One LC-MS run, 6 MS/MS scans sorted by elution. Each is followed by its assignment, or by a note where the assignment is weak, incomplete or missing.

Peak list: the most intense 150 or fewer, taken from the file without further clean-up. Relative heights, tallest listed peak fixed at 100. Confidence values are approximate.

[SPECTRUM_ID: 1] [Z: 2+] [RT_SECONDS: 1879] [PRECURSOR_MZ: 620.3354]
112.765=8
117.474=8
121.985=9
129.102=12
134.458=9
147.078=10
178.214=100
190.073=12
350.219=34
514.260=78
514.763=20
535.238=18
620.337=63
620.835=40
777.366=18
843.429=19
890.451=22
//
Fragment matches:
ion	m/z
y5	535.238
y6	777.366
y7	890.451
y8++	514.260
b3	350.219
y1-H2O	129.102
precursor++	620.337
y8++ 13C	514.763
precursor++ 13C	620.835
Proposed peptide: LVHIK[GG]GNC[Carbamidomethyl]GK
Probability correct: 90%
Protein: NEDD8 ultimate buster 1 (NUB1, Q9Y5A7) | Measured neutral mass: 1238.656 Da

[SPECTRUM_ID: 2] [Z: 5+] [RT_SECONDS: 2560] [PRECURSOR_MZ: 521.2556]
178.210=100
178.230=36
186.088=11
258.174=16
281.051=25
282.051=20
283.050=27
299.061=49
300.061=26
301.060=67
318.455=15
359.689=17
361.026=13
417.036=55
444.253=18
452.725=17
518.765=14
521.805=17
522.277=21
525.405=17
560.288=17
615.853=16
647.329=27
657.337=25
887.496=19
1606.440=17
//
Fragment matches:
ion	m/z
y4	560.288
y5	647.329
y6++	359.689
b10++	657.337
Proposed peptide: K[GG]EAQKEKEIDEQEANASTFHR
Probability correct: 30%
Runners-up: KEAQK[GG]EKEIDEQEANASTFHR [15%]; KEAQKEK[GG]EIDEQEANASTFHR [15%]
Measured neutral mass: 2601.242 Da

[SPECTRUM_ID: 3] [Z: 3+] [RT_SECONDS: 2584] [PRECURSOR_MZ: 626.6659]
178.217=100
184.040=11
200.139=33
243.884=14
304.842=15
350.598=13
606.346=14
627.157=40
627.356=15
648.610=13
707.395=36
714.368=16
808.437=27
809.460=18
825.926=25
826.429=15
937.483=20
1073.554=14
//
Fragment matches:
ion	m/z
y6	606.346
y7	707.395
y8	808.437
y9	937.483
y14++	825.926
a2	200.139
y14++ 13C	826.429
Proposed peptide: NLEK[GG]KDVETTSSVSVK
Probability correct: 55%
Runners-up: NLEKK[GG]DVETTSSVSVK [35%]
Protein: BRCA1-A complex subunit RAP80 (UIMC1, Q96RL1) | Measured neutral mass: 1876.976 Da

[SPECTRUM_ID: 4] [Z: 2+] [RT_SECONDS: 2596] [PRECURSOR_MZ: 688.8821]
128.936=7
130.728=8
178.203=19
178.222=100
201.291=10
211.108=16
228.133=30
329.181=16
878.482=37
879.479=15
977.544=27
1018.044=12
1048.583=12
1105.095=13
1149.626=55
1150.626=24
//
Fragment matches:
ion	m/z
y7	878.482
y8	977.544
y9	1048.583
y10	1149.626
b2	228.133
b3	329.181
b2-NH3	211.108
y7 13C	879.479
y10 13C	1150.626
Proposed peptide: VQTAVTMGK[GG]VTK
Probability correct: 75%
Runners-up: VQTAVTMGKVTK[GG] [10%]
Protein: Charged multivesicular body protein 1b (CHMP1B, Q7LBR1) | Measured neutral mass: 1375.750 Da

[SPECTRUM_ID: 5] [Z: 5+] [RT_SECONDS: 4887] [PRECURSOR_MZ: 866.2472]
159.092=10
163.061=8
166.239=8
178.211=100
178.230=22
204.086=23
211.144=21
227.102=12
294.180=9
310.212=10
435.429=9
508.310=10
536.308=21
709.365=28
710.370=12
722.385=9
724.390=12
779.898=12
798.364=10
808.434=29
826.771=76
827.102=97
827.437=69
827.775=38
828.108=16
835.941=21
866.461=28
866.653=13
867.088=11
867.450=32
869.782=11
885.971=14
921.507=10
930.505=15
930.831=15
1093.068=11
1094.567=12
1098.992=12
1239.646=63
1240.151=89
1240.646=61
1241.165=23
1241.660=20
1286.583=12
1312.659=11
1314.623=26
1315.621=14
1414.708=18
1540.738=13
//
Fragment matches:
ion	m/z
y7	709.365
y8	808.434
y9	921.507
y12	1312.659
y19++	1093.068
y22++	1239.646
y22+++	826.771
b10	1314.623
b12	1540.738
b6-H2O	724.390
internal PL	211.144
internal PE	227.102
internal VPP	294.180
internal PLV	310.212
internal PEPLV	536.308
imm W	159.092
y7 13C	710.370
y22+++ 13C	827.102
y22+++ 13C2	827.437
y22+++ 13C3	827.775
y22++ 13C	1240.151
y22++ 13C2	1240.646
b10 13C	1315.621
Proposed peptide: EKEELIEEWQPEPLVPPVPK[GG]DHPALNYNIVSGPPSHK
Probability correct: 60%
Measured neutral mass: 4326.200 Da

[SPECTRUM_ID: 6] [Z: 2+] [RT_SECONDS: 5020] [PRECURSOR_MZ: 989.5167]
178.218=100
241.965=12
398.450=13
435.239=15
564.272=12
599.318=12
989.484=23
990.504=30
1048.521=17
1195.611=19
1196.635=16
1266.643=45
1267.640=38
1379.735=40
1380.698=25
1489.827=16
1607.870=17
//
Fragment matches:
ion	m/z
y3	435.239
y4	564.272
y8	1048.521
y9	1195.611
y10	1266.643
y11	1379.735
b4	599.318
y10 13C	1267.640
Proposed peptide: K[GG]ENIIAFEEIIEPYR
Probability correct: 90%
Protein: Solute carrier family 12 member 2 (SLC12A2, P55011) | Measured neutral mass: 1977.019 Da

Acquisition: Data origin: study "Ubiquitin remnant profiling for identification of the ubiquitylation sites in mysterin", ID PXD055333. In terms of species, the sample is from Homo sapiens. Experimental condition: strain: HEK293T; material: cells; genotype: mysterin RING finger and RZ finger mutant (H4014N/H4509A) overexpression; extract: K-ε-GG ubiquitin remnant peptide enrichment. Digestion of the proteins employed trypsin. MS instrument: Orbitrap Fusion Lumos | fragmentation: HCD.